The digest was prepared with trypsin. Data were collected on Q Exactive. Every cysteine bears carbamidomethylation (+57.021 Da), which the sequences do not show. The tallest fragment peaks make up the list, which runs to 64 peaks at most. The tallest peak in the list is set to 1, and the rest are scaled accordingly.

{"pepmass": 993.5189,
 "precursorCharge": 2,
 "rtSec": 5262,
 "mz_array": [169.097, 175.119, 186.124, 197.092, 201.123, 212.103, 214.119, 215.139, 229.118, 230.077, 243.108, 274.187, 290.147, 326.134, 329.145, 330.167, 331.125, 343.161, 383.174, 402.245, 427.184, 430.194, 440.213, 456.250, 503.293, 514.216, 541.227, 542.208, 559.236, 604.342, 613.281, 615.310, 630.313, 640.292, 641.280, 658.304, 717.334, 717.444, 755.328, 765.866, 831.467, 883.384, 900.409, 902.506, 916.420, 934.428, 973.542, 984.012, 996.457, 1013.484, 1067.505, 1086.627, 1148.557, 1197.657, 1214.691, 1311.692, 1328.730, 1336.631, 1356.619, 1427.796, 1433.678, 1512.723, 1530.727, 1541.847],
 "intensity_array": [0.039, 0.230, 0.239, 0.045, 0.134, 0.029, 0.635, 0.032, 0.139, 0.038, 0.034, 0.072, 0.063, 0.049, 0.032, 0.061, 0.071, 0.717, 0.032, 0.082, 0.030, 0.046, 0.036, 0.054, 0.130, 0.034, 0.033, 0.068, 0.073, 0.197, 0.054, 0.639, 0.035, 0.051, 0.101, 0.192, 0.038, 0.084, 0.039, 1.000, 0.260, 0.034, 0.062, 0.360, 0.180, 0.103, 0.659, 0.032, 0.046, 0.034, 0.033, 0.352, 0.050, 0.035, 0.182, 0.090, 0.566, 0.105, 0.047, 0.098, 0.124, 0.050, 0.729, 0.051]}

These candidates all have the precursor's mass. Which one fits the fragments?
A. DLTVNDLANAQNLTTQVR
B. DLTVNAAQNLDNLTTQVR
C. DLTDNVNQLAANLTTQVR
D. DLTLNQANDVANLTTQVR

C; DLTDNVNQLAANLTTQVR.

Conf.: 0.99
Peak assignments: y1 at 175.12, a2 at 201.12, int(LT) at 215.14, b2 at 229.12, int(DN) at 230.08, int(NQ) at 243.11, y2 at 274.19, int(DNV) at 329.15, b3 at 330.17, int(TDN) at 331.13, y3 at 402.25, b4-H2O at 427.18, int(TDNV) at 430.19, y4 at 503.29, b5-H2O at 541.23, b5-NH3 at 542.21, b5 at 559.24, y5 at 604.34, a6 at 630.31, b6-H2O at 640.29, b6-NH3 at 641.28, b6 at 658.30, y7 at 831.47, b8-NH3 at 883.38, b8 at 900.41, y8 at 902.51, y9 at 973.54, b9-NH3 at 996.46, b9 at 1013.48, b10-NH3 at 1067.51, y10 at 1086.63, y11-NH3 at 1197.66, y11 at 1214.69, y12-NH3 at 1311.69, y12 at 1328.73, y13 at 1427.80, y14 at 1541.85
Another precursor seems to contribute: NVEIPPGMTIGFDPVEDR/2 at m/z 993.48, with b2 at 214.12, y2 at 290.15, b3 at 343.16, y5 at 615.31, y8 at 934.43, y10 at 1148.56, y13 at 1433.68, y14 at 1530.73